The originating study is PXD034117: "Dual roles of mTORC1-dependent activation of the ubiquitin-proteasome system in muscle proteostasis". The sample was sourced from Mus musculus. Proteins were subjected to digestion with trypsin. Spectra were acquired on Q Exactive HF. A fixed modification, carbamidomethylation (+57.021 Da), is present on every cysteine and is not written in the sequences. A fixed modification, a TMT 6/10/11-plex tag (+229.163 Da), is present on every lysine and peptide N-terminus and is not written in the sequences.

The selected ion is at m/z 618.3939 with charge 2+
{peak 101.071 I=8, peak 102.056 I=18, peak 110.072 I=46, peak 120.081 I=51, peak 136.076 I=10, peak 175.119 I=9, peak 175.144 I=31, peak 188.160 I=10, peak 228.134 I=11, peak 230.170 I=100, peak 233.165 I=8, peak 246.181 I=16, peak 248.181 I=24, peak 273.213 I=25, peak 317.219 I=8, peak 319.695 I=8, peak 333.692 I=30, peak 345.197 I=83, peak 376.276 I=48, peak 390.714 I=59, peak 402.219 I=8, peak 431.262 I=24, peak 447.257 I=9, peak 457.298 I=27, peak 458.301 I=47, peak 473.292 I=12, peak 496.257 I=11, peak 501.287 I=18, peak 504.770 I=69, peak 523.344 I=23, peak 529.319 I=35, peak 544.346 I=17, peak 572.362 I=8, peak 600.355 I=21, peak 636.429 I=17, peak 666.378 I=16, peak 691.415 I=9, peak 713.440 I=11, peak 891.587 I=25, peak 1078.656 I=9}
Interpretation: DGVVLFK
How sure: very high
Modified residues: only the fixed ones | Monoisotopic mass: 1234.7691 Da | Error: +3.3 ppm | Share of listed intensity explained: 42% | Bonds covered: 6 of 6 | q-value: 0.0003 | From protein: Protein disulfide-isomerase (P4hb, P09103) | Protein's organism: Mus musculus | Observed mass: 1234.773 Da | Stretches of unproven order: none
Peak assignments: imm(F) = 120.081; cleaved tag = 230.170; b1 = 345.197; y1 = 376.276; b2 = 402.219; a3 = 473.292; b3 = 501.287; y2 = 523.344; a4 = 572.362; b4 = 600.355; y3 = 636.429; b5 = 713.440; y6 = 891.587